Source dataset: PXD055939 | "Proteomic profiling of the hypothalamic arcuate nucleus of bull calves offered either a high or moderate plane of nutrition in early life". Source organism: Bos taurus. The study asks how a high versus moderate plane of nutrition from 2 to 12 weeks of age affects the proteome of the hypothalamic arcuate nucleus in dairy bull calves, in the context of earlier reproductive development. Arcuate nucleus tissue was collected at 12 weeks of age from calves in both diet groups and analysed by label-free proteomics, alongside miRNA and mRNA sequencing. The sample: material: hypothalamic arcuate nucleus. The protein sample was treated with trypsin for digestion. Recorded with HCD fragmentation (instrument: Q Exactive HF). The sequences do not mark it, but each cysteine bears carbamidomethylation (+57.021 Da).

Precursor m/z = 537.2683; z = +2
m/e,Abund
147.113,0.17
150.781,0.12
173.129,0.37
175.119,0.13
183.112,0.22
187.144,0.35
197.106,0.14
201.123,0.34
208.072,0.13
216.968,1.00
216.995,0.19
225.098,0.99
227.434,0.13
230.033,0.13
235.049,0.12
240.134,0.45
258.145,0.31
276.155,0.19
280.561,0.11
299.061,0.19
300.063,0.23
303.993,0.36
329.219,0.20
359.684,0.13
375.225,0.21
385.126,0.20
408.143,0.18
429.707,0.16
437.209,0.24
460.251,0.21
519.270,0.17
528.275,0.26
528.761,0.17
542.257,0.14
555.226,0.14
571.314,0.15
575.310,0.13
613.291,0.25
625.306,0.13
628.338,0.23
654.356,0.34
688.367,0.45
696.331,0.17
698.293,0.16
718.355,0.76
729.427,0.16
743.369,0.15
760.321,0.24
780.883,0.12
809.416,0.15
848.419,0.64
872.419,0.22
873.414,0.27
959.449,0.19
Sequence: VTLM[Oxidation]AEEHK (prob. 98%)
Mods: oxidation on M4 | Chemical formula: C45H76N12O16S | Error: -0.2 ppm | Share of listed intensity explained: 20% | Bonds covered: 5 of 8 | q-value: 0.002 | Source protein: Receptor-type tyrosine-protein phosphatase zeta (PTPRZ1, F1MGK5) | Protein positions: 2157-2165 | Taxon: Bos taurus | Measured neutral mass: 1072.522 Da
Peak labels: y1 (147.113); a2 (173.129); b2-H2O (183.112); b2 (201.123); y7^2 (437.209); parent-NH3^2 (528.761); y4 (542.257); y5 (613.291); y6-CH4SO (696.331); y6 (760.321); y7-CH4SO (809.416); y7 (873.414)
Further peaks fit a co-eluting peptide: SHCIAEVEK [z=2] - b2 (225.098); y2 (276.155); y3 (375.225); b3 (385.126); b6 (698.293); y7 (848.419)